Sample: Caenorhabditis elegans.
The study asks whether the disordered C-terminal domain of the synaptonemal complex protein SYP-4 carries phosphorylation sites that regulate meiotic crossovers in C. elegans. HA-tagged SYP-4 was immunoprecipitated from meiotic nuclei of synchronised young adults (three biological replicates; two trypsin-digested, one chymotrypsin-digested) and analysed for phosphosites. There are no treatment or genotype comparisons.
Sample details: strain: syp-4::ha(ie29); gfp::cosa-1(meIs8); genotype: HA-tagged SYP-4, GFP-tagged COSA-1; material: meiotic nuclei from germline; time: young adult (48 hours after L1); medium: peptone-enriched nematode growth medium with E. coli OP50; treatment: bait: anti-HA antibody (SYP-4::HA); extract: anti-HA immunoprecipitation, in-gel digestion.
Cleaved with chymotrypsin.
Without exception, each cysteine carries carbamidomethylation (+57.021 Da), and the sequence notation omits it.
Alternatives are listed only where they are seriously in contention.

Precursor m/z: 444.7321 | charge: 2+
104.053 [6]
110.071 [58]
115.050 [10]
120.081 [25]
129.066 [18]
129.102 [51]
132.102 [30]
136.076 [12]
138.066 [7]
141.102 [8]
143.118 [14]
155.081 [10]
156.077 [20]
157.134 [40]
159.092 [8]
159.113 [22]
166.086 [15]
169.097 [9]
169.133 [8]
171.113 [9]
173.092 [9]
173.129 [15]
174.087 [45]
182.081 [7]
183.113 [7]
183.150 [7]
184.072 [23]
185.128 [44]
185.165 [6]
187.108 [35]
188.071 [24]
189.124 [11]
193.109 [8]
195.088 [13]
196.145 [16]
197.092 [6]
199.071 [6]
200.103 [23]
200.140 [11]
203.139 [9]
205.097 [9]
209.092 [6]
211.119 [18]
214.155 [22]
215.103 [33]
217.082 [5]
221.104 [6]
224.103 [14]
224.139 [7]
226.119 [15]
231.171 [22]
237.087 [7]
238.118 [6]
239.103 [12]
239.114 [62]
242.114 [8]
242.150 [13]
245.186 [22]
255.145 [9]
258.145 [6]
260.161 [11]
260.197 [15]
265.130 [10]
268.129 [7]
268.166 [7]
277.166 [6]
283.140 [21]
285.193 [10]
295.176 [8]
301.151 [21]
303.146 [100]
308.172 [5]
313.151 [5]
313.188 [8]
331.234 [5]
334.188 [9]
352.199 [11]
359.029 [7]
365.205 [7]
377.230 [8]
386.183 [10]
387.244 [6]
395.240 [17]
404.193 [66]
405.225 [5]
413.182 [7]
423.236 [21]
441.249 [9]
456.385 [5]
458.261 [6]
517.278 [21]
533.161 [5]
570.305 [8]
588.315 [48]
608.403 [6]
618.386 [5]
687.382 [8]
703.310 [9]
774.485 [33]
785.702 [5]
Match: NSVAITHF 99%
Modified residues: none
Explained intensity: 33%
Bonds covered: 6 of 7
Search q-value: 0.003
Source protein: C-type lectin domain-containing protein (clec-123, Q9TYL0)
Residues: 364-371
Protein's organism: Caenorhabditis elegans
Neutral mass: 887.450 Da
Cleavage: one end was not made by the enzyme
Interpreted peaks: imm. H 110.071, imm. F 120.081, y1 166.086, a2 174.087, b2-H2O 184.072, int SVA 258.145, b3-H2O 283.140, b3 301.151, y2 303.146, int ITH-H2O 334.188, int ITH 352.199, y3-H2O 386.183, y3 404.193, int AITH 423.236, y4 517.278, y5-H2O 570.305, y5 588.315, y6 687.382